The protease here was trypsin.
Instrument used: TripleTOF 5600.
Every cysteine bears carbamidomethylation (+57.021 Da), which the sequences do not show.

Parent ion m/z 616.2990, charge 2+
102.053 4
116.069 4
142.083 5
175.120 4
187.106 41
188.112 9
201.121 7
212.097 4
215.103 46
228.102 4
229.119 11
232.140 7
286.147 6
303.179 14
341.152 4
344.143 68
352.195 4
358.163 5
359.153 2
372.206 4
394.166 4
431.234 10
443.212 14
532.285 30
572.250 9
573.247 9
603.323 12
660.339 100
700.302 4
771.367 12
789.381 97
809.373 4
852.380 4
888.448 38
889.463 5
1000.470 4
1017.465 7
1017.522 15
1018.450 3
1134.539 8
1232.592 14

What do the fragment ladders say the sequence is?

The neutral mass calculated from the precursor m/z 616.2990 and charge 2+ is 1230.583 Da.

y ladder, starting at 19.018 for water plus a proton, read from the C-terminus:
y1 175.120: +156.102 = R
y2 232.140: +57.020 = G
y3 303.179: +71.039 = A
y4 431.234: +128.055 = Q
y5 532.285: +101.051 = T
y6 603.323: +71.038 = A
y7 660.339: +57.016 = G
y8 789.381: +129.042 = E
y9 888.448: +99.067 = V
Beyond the last y ion, up to the whole peptide (MH+): 343.14 = a stretch of undetermined residues

In the b series, reading runs from the N-terminus and begins at a proton (1.007):
b2 215.103: +214.096 = possibly D + V (order not shown)
b3 344.143: +129.040 = E
b4 443.212: +99.069 = V
b5 572.250: +129.038 = E
b? 700.302: +128.052 = possibly Q, or A + G (order not shown)

Putting the steps together: <214.096>EVEGATQAGR. This is not a full sequence.

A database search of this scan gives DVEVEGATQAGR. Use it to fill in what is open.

The gap of 214.096 is DV, calculated 214.095.
The whole peptide comes to 1230.584 Da, against 1230.583 measured.

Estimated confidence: confident
Peak identities: 102.05 = Imm-E; 175.12 = y1; 187.11 = a2; 201.12 = internal VE-28; 215.10 = b2; 229.12 = internal VE; 232.14 = y2; 286.15 = y3-17; 303.18 = y3; 344.14 = b3; 359.15 = internal EGAT; 431.23 = y4; 443.21 = b4; 532.29 = y5; 572.25 = b5; 603.32 = y6; 660.34 = y7; 700.30 = b7; 771.37 = y8-18; 789.38 = y8; 888.45 = y9; 1000.47 = b10